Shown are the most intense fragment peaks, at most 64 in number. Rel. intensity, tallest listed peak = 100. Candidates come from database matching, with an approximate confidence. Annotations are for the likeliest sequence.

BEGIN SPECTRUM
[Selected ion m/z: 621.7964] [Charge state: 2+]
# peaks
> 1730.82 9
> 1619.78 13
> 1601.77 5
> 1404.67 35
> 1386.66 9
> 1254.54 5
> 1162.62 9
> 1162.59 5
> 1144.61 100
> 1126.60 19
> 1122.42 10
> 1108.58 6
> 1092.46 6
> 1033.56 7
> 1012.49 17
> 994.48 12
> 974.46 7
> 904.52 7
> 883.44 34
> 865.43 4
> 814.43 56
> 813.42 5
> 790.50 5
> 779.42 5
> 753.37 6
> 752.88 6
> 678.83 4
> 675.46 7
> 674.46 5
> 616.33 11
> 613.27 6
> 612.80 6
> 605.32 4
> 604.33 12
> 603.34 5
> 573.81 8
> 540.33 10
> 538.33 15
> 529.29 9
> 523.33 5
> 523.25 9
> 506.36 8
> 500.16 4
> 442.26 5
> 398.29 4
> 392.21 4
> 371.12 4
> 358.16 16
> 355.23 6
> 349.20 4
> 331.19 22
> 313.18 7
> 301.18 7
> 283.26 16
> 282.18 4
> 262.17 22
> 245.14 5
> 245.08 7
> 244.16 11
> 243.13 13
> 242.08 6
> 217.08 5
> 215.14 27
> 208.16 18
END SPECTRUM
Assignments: 208.16 (y2); 244.16 (b2-H2O); 245.14 (b2-NH3); 262.17 (b2); 331.19 (b3-H3PO4); 355.23 (y3); 442.26 (y4); 529.29 (y5); 612.80 (precursor-H2O 2+); 616.33 (y6); 814.43 (y8); 883.44 (y9-H3PO4); 994.48 (b10-H3PO4); 1012.49 (y10-H3PO4); 1092.46 (b10)
Proposed peptide: K(+4)ES(ph)PTSSSFGK(+4)
Confidence in the match: 99%
PTMs: a SILAC label on K1, phosphorylation on S3 and a SILAC label on K11; Chemical formula: C49H72[2H]8N13O22P; Calculated mass: 1241.5781 Da; Precursor mass error: +0.1 ppm; Share of listed intensity explained: 32%; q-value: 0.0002; Measured neutral mass: 1241.578 Da; Order not fixed by the main ion series: K1-E2, P4-T5

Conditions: The biological material was derived from Homo sapiens. Digestion protease: trypsin. What were the spectra measured on? Q Exactive HF-X. Charge deconvolution was applied to those fragments whose charge was readable.